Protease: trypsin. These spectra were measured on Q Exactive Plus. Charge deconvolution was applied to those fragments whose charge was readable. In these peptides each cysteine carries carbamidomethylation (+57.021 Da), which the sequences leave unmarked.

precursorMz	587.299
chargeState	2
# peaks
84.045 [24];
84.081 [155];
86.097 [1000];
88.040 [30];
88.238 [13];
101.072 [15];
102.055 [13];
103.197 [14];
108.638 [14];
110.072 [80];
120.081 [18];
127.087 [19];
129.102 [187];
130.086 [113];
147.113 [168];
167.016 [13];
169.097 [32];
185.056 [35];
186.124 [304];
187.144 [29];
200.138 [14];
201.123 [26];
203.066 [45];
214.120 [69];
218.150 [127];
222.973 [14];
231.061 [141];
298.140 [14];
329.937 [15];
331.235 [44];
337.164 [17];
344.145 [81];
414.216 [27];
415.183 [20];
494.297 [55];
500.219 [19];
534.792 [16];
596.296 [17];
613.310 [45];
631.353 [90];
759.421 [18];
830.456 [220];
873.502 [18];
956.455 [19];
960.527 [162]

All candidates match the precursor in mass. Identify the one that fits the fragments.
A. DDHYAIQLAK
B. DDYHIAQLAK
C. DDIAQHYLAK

C = DDIAQHYLAK.

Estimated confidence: 0.99
Explained peaks: 147.113 y1, 218.150 y2, 331.235 y3, 494.297 y4, 631.353 y5, 759.421 y6, 830.456 y7, 231.061 b2, 344.145 b3, 415.183 b4, 956.455 b8, 129.102 y1-H2O, 130.086 y1-NH3, 200.138 y2-H2O, 201.123 y2-NH3, 88.040 a1, 203.066 a2, 337.164 internal AQH, 414.216 internal HYL, 84.045 Q-NH3 immonium, 84.081 K-NH3 immonium, 86.097 L/I immonium, 101.072 Q immonium, 110.072 H immonium